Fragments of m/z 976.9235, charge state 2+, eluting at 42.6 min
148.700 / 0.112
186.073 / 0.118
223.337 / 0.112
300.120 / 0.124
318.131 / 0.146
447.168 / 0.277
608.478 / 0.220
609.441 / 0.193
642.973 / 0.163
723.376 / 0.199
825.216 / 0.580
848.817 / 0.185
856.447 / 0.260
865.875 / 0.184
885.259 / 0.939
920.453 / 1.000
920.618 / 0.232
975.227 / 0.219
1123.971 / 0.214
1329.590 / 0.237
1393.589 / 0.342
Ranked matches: {"TSEEINEDDPNAM[Oxidation]GSTVK": "tentative, 60%"}
Precursor neutral mass: 1951.832 Da
Annotation: 920.453 y9 | 1393.589 y13 | 318.131 b3 | 447.168 b4 | 856.447 y9-CH4SO | 1329.590 y13-CH4SO | 300.120 b3-H2O

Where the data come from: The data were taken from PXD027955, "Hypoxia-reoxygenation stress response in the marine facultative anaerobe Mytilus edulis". The material is from Mytilus edulis. The proteins underwent trypsin digestion. The measurements were made on Q Exactive.